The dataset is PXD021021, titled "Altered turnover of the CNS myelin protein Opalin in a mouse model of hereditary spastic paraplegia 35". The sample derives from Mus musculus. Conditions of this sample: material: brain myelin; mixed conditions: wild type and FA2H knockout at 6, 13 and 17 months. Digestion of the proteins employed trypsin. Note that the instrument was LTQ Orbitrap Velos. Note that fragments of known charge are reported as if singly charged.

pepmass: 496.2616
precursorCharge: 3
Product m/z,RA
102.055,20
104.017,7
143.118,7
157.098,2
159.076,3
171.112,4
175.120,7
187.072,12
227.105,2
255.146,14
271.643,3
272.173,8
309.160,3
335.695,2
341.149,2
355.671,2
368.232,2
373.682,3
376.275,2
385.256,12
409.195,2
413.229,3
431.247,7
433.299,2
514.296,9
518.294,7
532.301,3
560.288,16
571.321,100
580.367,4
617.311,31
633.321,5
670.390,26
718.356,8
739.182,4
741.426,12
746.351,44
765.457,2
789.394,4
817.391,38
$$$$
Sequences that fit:
- (tmt)-GGSQ(deam)GEAVGELPR (high)
PTMs: a TMT 6/10/11-plex tag on the N-terminus and deamidation on Q4; Theoretical neutral mass: 1485.7626 Da; Backbone bonds with an ion: 10 of 12; Organism: Mus musculus; Measured neutral mass: 1485.763 Da
Peak identities:
571.321  y5
746.351  b6
817.391  b7
617.311  b5
670.390  y6
102.055  imm E
560.288  b4
255.146  y2-NH3
741.426  y7
385.256  y3
187.072  int(Q(deam)G)
514.296  y4
718.356  a6
272.173  y2
431.247  b3
143.118  int(AV-CO)
175.120  y1
789.394  a7
171.112  int(AV)
159.076  int(Q(deam)G-CO)
368.232  y3-NH3
157.098  int(VG)
335.695  y6^2